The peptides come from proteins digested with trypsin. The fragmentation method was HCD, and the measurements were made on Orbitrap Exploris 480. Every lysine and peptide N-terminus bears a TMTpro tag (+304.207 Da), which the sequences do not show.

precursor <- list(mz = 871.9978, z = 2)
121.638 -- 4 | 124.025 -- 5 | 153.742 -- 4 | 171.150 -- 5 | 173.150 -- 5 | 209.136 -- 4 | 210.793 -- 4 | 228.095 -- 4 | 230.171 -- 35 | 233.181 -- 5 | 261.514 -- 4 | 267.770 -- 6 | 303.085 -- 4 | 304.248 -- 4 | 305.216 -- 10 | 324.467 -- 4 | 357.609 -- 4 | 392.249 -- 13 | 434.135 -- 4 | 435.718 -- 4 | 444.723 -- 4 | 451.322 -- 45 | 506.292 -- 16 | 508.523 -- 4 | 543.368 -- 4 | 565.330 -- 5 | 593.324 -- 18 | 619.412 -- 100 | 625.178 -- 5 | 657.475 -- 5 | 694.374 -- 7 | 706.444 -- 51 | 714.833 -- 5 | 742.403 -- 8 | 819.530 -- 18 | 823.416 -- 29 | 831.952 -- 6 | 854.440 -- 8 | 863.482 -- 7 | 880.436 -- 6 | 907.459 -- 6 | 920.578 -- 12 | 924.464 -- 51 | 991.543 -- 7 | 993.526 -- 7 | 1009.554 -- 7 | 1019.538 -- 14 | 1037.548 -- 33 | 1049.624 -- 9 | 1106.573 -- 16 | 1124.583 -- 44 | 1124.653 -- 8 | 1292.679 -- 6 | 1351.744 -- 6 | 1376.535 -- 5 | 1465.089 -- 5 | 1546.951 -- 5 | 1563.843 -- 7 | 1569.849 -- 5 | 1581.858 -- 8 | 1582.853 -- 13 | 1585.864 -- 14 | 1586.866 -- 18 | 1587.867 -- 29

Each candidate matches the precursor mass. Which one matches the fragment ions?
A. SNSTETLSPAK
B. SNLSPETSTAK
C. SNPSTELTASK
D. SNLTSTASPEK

Answer: A
Matched b and y ions per candidate: 16 for A, 5 for B, 5 for C and 5 for D.

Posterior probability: 99%
Peak labels: 305.22 -> whole tag, 392.25 -> b1, 451.32 -> y1, 506.29 -> b2, 565.33 -> a3, 593.32 -> b3, 619.41 -> y3, 694.37 -> b4, 706.44 -> y4, 819.53 -> y5, 823.42 -> b5, 863.48 -> precursor-NH3²⁺, 920.58 -> y6, 924.46 -> b6, 1009.55 -> a7, 1019.54 -> b7-H2O, 1037.55 -> b7, 1049.62 -> y7, 1106.57 -> b8-H2O, 1124.58 -> b8, 1292.68 -> b10, 1351.74 -> y10